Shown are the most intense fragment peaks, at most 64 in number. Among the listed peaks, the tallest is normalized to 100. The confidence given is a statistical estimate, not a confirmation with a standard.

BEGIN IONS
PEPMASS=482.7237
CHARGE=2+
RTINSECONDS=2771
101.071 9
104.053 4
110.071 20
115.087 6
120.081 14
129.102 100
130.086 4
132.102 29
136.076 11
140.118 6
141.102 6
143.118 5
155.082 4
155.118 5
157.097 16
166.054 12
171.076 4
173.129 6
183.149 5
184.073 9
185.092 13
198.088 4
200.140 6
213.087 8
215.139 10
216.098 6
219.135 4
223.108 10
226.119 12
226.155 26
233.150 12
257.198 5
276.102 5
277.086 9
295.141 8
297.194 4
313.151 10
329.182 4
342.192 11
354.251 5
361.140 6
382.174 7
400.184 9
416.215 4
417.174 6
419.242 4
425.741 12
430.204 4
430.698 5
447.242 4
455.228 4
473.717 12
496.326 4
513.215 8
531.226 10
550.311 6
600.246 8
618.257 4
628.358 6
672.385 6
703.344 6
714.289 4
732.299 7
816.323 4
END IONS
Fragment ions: y1 +L (132.102), y2 +T (233.150), b2 +SP (185.092), b3 +Q (313.151), b4 +S (400.184), b5 +M (531.226), b6 +S (618.257), b7 +N (732.299), y2-H2O (215.139), y3-H2O (329.182), y4-H2O (416.215), b3-H2O (295.141), b4-H2O (382.174), b5-H2O (513.215), b6-H2O (600.246), b7-H2O (714.289), b8-NH3 (816.323), a2 (157.097), prec-H2O++ (473.717), Imm-Q (101.071), Imm-M (104.053)
Possible sequences: {"SPQSMSNTL": "very high, 99%"}
Elemental formula: C38H65N11O16S; Precursor error: -0.3 ppm; Matched intensity: 32%; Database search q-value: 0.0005; Observed mass: 963.433 Da; Stretches of unproven order: S1-P2

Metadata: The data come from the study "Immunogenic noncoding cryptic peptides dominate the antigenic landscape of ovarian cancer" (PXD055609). The sample originates from Homo sapiens. Recorded for this sample: clinical group: metastatic ovarian cancer; extract: HLA class I immunopeptidome. No protease step here; the peptides were measured undigested. Setup: Orbitrap Eclipse, HCD.